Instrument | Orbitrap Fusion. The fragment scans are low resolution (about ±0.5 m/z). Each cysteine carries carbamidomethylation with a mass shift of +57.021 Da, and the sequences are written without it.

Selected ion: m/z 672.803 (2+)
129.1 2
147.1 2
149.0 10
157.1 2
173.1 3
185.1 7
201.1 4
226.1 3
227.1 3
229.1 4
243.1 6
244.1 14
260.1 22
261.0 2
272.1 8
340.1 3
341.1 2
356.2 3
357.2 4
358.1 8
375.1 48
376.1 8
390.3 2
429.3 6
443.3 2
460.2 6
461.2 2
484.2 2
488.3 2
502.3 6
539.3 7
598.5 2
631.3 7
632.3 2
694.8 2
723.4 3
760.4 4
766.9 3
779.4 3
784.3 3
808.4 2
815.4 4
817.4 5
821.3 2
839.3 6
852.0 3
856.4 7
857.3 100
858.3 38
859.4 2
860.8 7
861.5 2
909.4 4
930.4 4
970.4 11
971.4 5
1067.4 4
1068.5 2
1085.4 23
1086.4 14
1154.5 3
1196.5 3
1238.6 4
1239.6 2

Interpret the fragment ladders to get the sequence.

At charge 2+, a precursor m/z of 672.803 gives a neutral mass of 1343.591 Da.

Start at 19.018 (water plus a proton) and follow the y series from the C-terminus:
y ion 185.1: +166.1 = a stretch of undetermined residues
y ion 272.1: +87.0 = S
y ion 502.3: +230.2 = a gap, perhaps D + D, or E + T, or M + V
y ion 631.3: +129.0 = E
y ion 760.4: +129.1 = E
y ion 857.3: +96.9 = P
y ion 970.4: +113.1 = L/I
y ion 1085.4: +115.0 = D
Remainder from the last y ion to MH+: 259.2 = a gap, perhaps C(+57.02) + V, or K/Q + M

With a proton (1.007) as the starting point, the b ladder from the N-terminus reads:
b2 260.1: +259.1 = a gap, perhaps C(+57.02) + V, or K/Q + M
b3 375.1: +115.0 = D
b4 488.3: +113.2 = L/I

These singly charged ions give only part of the sequence: <259.1>DLPEE<230.2>S<166.1>. Read L as L or I.

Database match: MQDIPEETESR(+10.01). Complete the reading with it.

259.1 = MQ (calculated 259.099)
230.2 = TE (calculated 230.090)
166.1 = R(+10.01) (calculated 166.109)
Total: 1343.590 Da calculated, 1343.591 Da from the precursor.

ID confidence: 0.99
Marked peaks: 185.1 (y1), 272.1 (y2), 502.3 (y4), 631.3 (y5), 760.4 (y6), 857.3 (y7), 429.3 (y7^2+), 970.4 (y8), 1085.4 (y9), 260.1 (b2), 375.1 (b3), 488.3 (b4), 484.2 (y4-H2O), 839.3 (y7-H2O), 1067.4 (y9-H2O), 1196.5 (y10-NH3), 243.1 (b2-NH3), 357.2 (b3-H2O), 358.1 (b3-NH3), 460.2 (a4), 376.1 (b3 M+1), 632.3 (y5 M+1), 858.3 (y7 M+1), 971.4 (y8 M+1), 1086.4 (y9 M+1)